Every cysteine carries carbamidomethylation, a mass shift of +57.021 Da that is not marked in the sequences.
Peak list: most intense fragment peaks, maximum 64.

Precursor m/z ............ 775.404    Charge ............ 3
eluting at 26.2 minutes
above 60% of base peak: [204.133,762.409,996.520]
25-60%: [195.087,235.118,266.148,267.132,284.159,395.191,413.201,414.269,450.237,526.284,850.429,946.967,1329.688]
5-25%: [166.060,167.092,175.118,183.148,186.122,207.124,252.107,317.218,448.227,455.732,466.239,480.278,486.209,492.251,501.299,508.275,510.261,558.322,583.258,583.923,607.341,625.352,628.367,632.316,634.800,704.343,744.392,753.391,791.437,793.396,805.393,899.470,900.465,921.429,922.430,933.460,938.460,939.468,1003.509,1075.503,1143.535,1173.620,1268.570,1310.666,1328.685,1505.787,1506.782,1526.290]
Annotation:
y2: 204.13
y3: 317.22
y4: 414.27
y5: 501.30
y6: 558.32
y8: 762.41
y9: 899.47
y9 2+: 450.24
y10: 996.52
y15: 1505.79
y15 2+: 753.39
y17 2+: 850.43
b2: 284.16
b3: 413.20
b4: 526.28
b5: 625.35
b12: 1328.69
y2-H2O: 186.12
y8-H2O: 744.39
y13-H2O: 1329.69
b2-H2O: 266.15
b2-NH3: 267.13
b3-H2O: 395.19
b4-H2O: 508.28
b5-H2O: 607.34
b11-H2O: 1173.62
b12-H2O: 1310.67
b18-H2O 2+: 946.97
int(GH-CO): 167.09
int(GH): 195.09
int(HP-CO): 207.12
int(HP): 235.12
int(GHG): 252.11
int(PHGFGS): 583.26
y15 iso1: 1506.78
Candidates, best first:
1. [+26.0157]-EKELVGHGTLTHPHGFGSPIGK: 90%
Calculated monoisotopic mass: 2323.2073 Da; Cleavages seen: 13 of 21; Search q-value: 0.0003; Source protein: Aromatic amino acid hydroxylase (Fjoh_1902, A5FIM7); Protein positions: 355-376; Precursor neutral mass: 2323.190 Da; Order taken from the database: E1-K2, G6-H7, G8-H12, G15-F16, G21-K22

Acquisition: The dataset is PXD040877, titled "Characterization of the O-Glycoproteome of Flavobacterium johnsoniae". The sample is from Flavobacterium johnsoniae UW101. Experimental condition: strain: UW101; material: soluble fraction; extract: SDS-PAGE gel bands, trypsin digest. Protein digestion was performed with trypsin. The spectra were recorded on Orbitrap Fusion Lumos.